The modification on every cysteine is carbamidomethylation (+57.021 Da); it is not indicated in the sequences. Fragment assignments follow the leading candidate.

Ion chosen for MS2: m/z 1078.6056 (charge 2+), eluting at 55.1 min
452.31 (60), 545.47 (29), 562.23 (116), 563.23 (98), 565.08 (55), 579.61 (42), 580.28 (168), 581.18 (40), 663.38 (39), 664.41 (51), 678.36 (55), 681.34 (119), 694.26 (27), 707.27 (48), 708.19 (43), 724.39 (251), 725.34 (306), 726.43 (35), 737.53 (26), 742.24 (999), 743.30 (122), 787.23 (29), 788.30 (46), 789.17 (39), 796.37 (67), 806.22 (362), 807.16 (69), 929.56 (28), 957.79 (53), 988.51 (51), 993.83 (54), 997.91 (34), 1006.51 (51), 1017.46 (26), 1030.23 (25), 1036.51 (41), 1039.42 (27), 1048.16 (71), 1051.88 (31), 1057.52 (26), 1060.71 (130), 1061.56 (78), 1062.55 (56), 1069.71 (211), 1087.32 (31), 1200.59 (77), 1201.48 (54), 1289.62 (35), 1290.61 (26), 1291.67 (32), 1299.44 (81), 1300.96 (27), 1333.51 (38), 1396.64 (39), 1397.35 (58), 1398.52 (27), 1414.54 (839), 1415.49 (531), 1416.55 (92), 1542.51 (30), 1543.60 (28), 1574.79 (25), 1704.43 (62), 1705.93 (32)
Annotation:
742.24  y6
796.37  y14++
929.56  y16++ +HE
565.08  b6
678.36  b7 +L
806.22  b8 +Q
1087.32  b11 +PLA
1200.59  b12 +I
1299.44  b13 +V
1414.54  b14 +D
1542.51  b15 +Q
724.39  y6-H2O
725.34  y6-NH3
1333.51  y12-NH3
1574.79  y14-NH3
788.30  b8-H2O
1396.64  b14-H2O
562.23  y10-H2O++ or y10-NH3++
1069.71  prec-H2O++
726.43  y6-NH3 M+1
743.30  y6 M+1
807.16  b8 M+1
1201.48  b12 M+1
1415.49  b14 M+1
1543.60  b15 M+1
Peptide call: VAAGHELQPLAIVDQR[Label:13C(6)]PSSR[Label:13C(6)]
Probability: 0.99
Calculated mass: 2155.1901 Da | Intensity explained: 69% | Bonds covered: 9 of 19 | Protein match: Gap junction alpha-1 protein (Gja1, P23242) | Protein positions: 347-366 | Species: Mus musculus | Residues the ladder does not order: V1-G4, H5-E6, P9-A11, R16-R20

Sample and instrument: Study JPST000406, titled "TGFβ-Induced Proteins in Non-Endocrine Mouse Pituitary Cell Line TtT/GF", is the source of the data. The biological material was derived from Mus musculus. TtT/GF cells SILAC-labelled (light Arg/Lys vs 13C6 Arg/Lys); vehicle (light) mixed with TGFβ or SB431542 (heavy) samples; proteins fractionated into about 24 fractions; LC-MS/MS on LTQ Orbitrap. The sample: strain: TtT/GF; material: cultured cells; silac mix: vehicle (light) and SB431542 TGFβ receptor I inhibitor (heavy); fraction: fraction 15. Proteins were subjected to digestion with trypsin. Acquisition instrument: LTQ Orbitrap. Expect fragment mass errors of up to 0.5 m/z.